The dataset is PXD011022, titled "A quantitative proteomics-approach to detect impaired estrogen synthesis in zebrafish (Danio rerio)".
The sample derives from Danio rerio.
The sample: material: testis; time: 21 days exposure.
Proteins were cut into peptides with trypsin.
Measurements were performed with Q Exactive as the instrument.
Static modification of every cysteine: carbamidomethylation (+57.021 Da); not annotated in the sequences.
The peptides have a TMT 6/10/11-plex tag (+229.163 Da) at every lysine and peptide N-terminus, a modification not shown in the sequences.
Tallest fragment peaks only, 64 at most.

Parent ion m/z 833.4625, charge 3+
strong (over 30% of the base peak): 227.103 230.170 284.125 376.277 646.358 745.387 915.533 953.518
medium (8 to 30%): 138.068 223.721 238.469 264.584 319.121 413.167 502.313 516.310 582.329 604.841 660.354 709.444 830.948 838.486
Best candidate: SDKEICQLLDEYGIK (high)
Modifications: only the fixed ones
Molecular formula: C102[13C]12H187N22[15N]3O34S
Monoisotopic mass: 2497.3707 Da
Explained intensity: 42%
From protein: Emerin (Emery-Dreifuss muscular dystrophy) (emd, E9QIK0)
Location: 8-22
Taxon: Danio rerio
Neutral mass: 2497.366 Da
Residues the ladder does not order: S1-I5, C6-Q7, Y12-I14
Identified fragments: [(376.28, "y1 +K"), (709.44, "y4 +YGI"), (838.49, "y5 +E"), (953.52, "y6 +D"), (516.31, "b5++"), (660.35, "b7++ +CQ"), (830.95, "b10++ +LLD"), (230.17, "cleaved tag")]